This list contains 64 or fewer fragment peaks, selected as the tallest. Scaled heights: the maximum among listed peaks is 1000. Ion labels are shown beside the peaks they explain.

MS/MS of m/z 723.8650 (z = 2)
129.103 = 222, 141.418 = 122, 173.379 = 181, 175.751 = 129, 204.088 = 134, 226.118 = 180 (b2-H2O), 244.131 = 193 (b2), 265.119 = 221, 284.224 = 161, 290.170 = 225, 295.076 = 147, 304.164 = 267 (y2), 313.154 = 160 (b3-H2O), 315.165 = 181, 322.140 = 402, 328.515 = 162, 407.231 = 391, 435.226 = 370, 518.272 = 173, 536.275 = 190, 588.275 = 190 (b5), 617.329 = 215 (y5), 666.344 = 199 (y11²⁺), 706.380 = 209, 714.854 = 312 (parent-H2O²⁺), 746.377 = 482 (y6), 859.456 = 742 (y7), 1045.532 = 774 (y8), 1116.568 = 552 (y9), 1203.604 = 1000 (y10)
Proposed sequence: DKSAWLQ(+0.98)ALEER (0.99)
Mods: deamidation on Q7
Elemental formula: C63H99N17O22
Monoisotopic mass: 1445.7151 Da
Precursor error: +0.3 ppm
Share of listed intensity explained: 59%
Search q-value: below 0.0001
From protein: Uncharacterized protein (FEAC_18820, A0A0D8FSZ4)
Residues: 43-54
Species: Ferrimicrobium acidiphilum
Neutral mass: 1445.715 Da

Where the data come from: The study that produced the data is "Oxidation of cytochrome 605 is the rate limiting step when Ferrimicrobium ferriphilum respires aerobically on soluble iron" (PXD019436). The analysed material came from Ferrimicrobium acidiphilum DSM 19497. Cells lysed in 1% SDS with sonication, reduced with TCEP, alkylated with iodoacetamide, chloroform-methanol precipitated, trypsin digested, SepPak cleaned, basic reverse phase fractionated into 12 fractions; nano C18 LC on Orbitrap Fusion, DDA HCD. The sample: strain: DSM 19497; material: cells. Digested with trypsin. MS instrument: Orbitrap Fusion | fragmentation: HCD.